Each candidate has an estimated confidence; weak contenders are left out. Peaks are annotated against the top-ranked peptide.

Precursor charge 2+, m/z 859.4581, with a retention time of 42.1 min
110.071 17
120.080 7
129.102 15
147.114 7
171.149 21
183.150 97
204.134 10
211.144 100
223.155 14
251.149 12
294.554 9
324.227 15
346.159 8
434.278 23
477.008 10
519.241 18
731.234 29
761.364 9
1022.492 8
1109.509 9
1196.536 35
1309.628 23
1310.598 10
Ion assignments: 120.08 -> immonium F | 129.10 -> y1-18 | 147.11 -> y1 | 171.15 -> a2 | 204.13 -> y2 | 324.23 -> internal PII | 519.24 -> y5 | 761.36 -> y7 | 1022.49 -> y10 | 1109.51 -> y11 | 1196.54 -> y12 | 1309.63 -> y13
Hits: {"VVPIISSGFGELGEEGK": "99%"}
Mass error: +4.8 ppm
Matched intensity: 35%
Bond coverage: 8 of 16
Source protein: Acetate--CoA ligase [ADP-forming] I subunit alpha (acdAI, E7FI45)
Position in protein: 97-113
Organism: Pyrococcus furiosus
Residues whose order the peaks leave open: V1-I4, G8-G10, E11-L12, G13-E15

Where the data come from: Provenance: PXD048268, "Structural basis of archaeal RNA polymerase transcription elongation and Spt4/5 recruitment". The sample originates from Pyrococcus furiosus. The sample: material: His-tag affinity eluate from cell lysate; genotype: His-tagged rpoD (RNA polymerase subunit D); treatment: pulldown bait: His-tagged RNA polymerase; time: 12 hours growth; medium: half-strength SME with yeast extract, peptone, pyruvate; setting: 95 °C, anaerobic. The peptides come from proteins digested with trypsin. Spectrometer: Q Exactive HF.